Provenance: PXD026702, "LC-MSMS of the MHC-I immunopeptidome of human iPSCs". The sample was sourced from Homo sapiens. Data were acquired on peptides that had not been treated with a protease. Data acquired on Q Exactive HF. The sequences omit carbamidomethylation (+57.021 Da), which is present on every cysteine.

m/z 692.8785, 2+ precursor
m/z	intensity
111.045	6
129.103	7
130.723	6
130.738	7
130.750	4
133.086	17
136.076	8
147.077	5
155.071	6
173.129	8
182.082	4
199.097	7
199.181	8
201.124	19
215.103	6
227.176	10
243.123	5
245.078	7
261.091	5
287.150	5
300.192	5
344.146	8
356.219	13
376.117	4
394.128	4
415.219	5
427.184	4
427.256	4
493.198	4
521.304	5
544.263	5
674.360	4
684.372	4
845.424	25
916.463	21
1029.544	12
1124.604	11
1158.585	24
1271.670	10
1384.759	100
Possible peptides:
  ILELAGNAARDNK - 99%
Modified residues: none
Chemical formula: C58H101N19O20
Calculated mass: 1383.7470 Da
Precursor mass error: -3.3 ppm
Intensity explained: 60%
Precursor neutral mass: 1383.742 Da
Order taken from the database: G6-N7, A8-D11, N12-K13
Ions assigned:
m/z 674.360: y6
m/z 845.424: y8
m/z 916.463: y9
m/z 1029.544: y10
m/z 1158.585: y11
m/z 1271.670: y12
m/z 227.176: b2
m/z 356.219: b3
m/z 1124.604: b11
m/z 129.103: y1-H2O
m/z 199.181: a2
m/z 684.372: precursor-NH3++
m/z 1384.759: precursor
m/z 427.256: internal LELA